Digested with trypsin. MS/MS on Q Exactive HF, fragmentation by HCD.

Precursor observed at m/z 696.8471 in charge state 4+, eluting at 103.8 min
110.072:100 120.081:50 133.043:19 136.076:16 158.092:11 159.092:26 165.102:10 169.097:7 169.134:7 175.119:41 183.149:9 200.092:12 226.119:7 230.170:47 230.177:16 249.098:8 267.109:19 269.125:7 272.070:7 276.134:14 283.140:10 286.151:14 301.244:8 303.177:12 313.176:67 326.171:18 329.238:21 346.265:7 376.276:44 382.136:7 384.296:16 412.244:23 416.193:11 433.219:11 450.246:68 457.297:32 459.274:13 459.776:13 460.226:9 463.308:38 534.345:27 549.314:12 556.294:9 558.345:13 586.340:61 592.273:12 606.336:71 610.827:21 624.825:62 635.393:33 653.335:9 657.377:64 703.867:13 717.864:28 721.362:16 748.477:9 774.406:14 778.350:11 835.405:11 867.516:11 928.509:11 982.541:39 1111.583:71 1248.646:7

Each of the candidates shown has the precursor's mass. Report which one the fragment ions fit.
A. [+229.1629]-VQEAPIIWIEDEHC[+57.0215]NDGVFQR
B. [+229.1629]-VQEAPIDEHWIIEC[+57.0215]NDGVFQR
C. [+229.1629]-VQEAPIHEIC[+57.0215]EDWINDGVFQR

Answer: B
Count the b and y ions that match: 12 for A, 18 for B and 13 for C.

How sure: 0.99
Labelled peaks:
Imm-H 110.072
y_5 606.336
b_8 1111.583
y_3 450.246
b_4 657.377
b_9^2 624.825
b_3 586.340
Imm-F 120.081
cleaved tag 230.170
y_1 175.119
b_7 982.541
b_2 457.297
b_10^2 717.864
Imm-W 159.092
b_1 329.238
Imm-C(cam) 133.043
EH internal 267.109
PID internal 326.171
y_6 721.362
y_2-NH3 286.151
b_11^2 774.406
FQ internal 276.134
a_3 558.345
y_2 303.177
PIDEH internal 592.273
y_4 549.314
PIDEHW internal 778.350
y_3-NH3 433.219
y_7 835.405
b_6 867.516
y_1-NH3 158.092
EH-H2O internal 249.098
a_1 301.244
AP internal 169.097
DEH internal 382.136
b_9 1248.646